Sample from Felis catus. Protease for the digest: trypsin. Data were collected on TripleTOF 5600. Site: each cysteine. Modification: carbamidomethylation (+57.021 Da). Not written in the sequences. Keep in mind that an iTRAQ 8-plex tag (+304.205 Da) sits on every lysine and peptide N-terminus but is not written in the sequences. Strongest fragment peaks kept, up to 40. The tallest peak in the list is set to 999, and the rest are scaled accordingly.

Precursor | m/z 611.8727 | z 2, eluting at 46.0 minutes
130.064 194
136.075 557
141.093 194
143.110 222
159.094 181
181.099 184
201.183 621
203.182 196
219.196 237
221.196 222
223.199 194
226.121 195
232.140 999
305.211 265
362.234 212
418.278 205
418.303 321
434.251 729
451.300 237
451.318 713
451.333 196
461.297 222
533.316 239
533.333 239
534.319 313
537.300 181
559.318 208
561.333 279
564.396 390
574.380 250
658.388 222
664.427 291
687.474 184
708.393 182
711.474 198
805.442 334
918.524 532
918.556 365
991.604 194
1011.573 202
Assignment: LFVLVDGR, 0.95
Formula: C50[13C]7H95N14[15N]O14 | Error: -6.5 ppm | Share of listed intensity explained: 23% | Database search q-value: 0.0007 | Protein match: Ras and Rab interactor 3 (RIN3, A0ABI7XJG7) | Location: 945-952 | Protein's organism: Felis catus | Measured neutral mass: 1221.731 Da
Fragment matches:
y2: 232.140
tag ion: 305.211
b1: 418.303
y5: 559.318
y6: 658.388
b3: 664.427
y7: 805.442
b6: 991.604